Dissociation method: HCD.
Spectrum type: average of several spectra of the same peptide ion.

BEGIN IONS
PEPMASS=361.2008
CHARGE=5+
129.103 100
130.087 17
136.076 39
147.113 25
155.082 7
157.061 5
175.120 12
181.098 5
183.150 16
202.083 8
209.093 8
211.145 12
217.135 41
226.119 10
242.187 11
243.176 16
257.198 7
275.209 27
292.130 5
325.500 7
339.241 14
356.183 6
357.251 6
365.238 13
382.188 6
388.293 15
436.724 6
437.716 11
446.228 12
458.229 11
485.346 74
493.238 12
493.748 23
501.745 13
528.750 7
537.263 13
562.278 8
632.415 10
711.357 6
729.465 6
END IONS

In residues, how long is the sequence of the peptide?
Number of residues: 15.

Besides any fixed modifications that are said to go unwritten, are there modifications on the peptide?
No, nothing to report.

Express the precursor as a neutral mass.
The m/z less the proton mass (1.00728), all multiplied by 5, is 1800.968 Da.

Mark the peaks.
  147.113 y1 +K
  275.209 y2 +K
  388.293 y3 +L
  485.346 y4 +P
  243.176 y4^2+
  632.415 y5 +F
  729.465 y6 +P
  365.238 y6^2+
  202.083 b2 +SN
  711.357 b6
  356.183 b6^2+
  437.716 b7^2+ +Y
  501.745 b8^2+ +Q
  537.263 b9^2+ +A
  129.103 y1-18
  130.087 y1-17
  257.198 y2-18
  528.750 b9-17^2+
  183.150 PL-28 internal
  211.145 PL internal
  242.187 LK internal
  292.130 YQ internal
  339.241 PLK internal
  382.188 PFH internal
  136.076 Imm-Y

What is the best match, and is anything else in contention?
SNKPFHYQAPFPLKK [0.99]

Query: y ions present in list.
y1, y2, y3, y4, y5 and y6.

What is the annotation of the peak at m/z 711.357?
What appears at m/z 711.357 is b6, namely the first 6 residues (SNKPFH), charge 1+.

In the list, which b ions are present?
b2, b6, b7, b8 and b9.

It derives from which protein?
Fumarate hydratase class I, aerobic (fumA, P0AC33), residues 2 to 16.